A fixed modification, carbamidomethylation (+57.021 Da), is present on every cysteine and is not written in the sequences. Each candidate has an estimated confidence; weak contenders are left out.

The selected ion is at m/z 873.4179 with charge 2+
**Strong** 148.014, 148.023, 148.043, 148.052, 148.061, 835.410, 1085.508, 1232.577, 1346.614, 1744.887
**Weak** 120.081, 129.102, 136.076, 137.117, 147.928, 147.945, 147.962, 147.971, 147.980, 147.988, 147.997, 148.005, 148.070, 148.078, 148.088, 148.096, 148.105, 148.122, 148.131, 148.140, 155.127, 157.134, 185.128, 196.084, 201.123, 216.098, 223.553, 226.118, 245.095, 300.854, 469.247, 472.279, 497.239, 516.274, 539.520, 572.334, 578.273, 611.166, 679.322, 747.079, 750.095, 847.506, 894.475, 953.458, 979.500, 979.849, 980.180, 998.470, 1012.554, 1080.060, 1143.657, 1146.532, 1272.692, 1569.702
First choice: LASQNFSYGVTEMYK[+8.0142]
Certainty: high
Mods: a heavy SILAC label on K15
Formula: C72[13C]6H116N16[15N]2O25S
Calculated monoisotopic mass: 1744.8222 Da
Error: -0.5 ppm
Matched intensity: 29%
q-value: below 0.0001
Ions assigned: 120.081 Imm-F; 136.076 Imm-Y; 137.117 y1-18; 155.127 y1; 157.134 a2; 185.128 b2; 497.239 b5-17; 578.273 y4; 679.322 y5; 835.410 y7; 998.470 y8; 1085.508 y9; 1232.577 y10; 1346.614 y11

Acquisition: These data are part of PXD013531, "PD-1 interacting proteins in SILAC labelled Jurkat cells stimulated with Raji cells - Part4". Material from Homo sapiens was analysed. Sample conditions: strain: Jurkat T cells with heavy-labelled Raji B cells; material: PD-1-OST affinity-purified complexes from cell lysate; extract: Strep-Tactin affinity purification. Protease used: trypsin. The instrument used was Orbitrap Fusion Lumos. The peak lists were processed by MaxQuant, which moves fragments of known charge to their 1+ m/z.